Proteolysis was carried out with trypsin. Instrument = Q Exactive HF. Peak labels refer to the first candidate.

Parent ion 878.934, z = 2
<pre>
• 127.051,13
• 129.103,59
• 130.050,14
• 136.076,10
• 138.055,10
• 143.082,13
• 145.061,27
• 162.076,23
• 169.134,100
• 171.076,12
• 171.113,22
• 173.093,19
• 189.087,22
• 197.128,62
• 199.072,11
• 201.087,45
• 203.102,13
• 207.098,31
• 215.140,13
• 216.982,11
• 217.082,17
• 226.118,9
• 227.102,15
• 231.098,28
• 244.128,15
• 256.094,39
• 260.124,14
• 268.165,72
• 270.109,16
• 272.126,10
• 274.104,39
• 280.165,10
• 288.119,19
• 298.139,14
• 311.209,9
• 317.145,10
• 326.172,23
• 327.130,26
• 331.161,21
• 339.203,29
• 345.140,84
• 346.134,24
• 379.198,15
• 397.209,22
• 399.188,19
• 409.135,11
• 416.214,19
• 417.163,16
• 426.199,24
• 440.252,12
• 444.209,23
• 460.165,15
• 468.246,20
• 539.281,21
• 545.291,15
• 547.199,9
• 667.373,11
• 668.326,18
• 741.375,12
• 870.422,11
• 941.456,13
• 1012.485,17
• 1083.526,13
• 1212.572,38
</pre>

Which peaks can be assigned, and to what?
189.087 = y2-H2O; 203.102 = a2; 207.098 = y2; 231.098 = b2; 260.124 = y3-H2O; 331.161 = y4-H2O; 417.163 = b4; 545.291 = y6; 741.375 = b7; 870.422 = b8; 941.456 = b9; 1012.485 = b10; 1083.526 = b11; 1212.572 = b12

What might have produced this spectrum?
- TEDAKPVEAAAEPVAATS 99%

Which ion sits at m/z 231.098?
You are looking at b2 at m/z 231.098, which corresponds to the first 2 residues (TE), charge 1+.

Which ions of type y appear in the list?
y2 and y6.

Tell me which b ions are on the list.
b2, b4, b7, b8, b9, b10, b11 and b12.